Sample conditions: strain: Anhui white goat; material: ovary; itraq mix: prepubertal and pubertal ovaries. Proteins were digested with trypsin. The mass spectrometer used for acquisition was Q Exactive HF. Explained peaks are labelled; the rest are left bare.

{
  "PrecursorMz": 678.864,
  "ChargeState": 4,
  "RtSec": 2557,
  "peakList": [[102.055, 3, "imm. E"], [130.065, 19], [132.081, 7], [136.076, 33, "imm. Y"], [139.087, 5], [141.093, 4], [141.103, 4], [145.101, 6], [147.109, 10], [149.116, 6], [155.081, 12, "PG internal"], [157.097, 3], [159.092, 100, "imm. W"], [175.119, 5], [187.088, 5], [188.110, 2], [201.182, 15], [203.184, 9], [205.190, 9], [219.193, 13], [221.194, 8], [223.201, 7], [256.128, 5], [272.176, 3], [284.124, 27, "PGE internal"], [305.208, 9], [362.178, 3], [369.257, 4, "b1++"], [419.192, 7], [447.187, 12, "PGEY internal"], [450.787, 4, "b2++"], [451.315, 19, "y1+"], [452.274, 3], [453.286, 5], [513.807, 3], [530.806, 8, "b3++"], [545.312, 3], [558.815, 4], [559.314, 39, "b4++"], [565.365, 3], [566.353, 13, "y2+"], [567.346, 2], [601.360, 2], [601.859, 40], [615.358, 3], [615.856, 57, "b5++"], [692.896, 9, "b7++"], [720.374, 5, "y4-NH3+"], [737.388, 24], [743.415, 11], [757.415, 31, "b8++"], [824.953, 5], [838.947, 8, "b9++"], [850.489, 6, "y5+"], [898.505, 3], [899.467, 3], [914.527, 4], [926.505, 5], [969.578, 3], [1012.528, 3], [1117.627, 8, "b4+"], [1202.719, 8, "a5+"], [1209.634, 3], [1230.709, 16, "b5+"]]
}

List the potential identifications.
{"[iTRAQ8plex]-K[iTRAQ8plex]YC[Carbamidomethyl]GIPGEYWLGNDK[iTRAQ8plex]": "very strong"}

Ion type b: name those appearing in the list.
b1, b2, b3, b4, b5, b7, b8 and b9.